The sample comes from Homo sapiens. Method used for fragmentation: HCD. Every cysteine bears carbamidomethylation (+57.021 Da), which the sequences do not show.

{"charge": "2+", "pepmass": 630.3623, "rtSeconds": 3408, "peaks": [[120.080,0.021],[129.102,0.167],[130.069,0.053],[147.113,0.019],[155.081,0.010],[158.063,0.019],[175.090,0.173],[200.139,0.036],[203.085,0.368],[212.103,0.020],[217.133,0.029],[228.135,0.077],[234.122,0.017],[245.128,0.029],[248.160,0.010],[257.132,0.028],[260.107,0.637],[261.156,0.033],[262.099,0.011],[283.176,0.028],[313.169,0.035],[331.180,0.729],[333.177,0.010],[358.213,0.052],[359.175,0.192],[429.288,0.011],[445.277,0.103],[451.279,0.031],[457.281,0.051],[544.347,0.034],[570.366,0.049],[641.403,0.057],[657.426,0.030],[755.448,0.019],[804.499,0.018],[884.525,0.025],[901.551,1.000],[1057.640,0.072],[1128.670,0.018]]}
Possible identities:
  MAGVPFLVLANK (0.99)
Formula: C59H98N14O14S
Monoisotopic mass: 1258.7108 Da
Error: -0.6 ppm
Explained intensity: 93%
Bonds covered: 10 of 11
From protein: ADP-ribosylation factor-like protein 11 (ARL11, Q969Q4)
Stretches of unproven order: L9-A10
Annotation: imm(F) = 120.080; y1-H2O = 129.102; y1 = 147.113; a2 = 175.090; b2 = 203.085; PF-CO internal = 217.133; AGV internal = 228.135; PF internal = 245.128; b3 = 260.107; y2 = 261.156; a4 = 331.180; PFL internal = 358.213; b4 = 359.175; y4 = 445.277; y8²⁺ = 451.279; VPFL internal = 457.281; y5 = 544.347; PFLVL internal = 570.366; PFLVLA internal = 641.403; y6 = 657.426; y7 = 804.499; y8-NH3 = 884.525; y8 = 901.551; y10 = 1057.640; y11 = 1128.670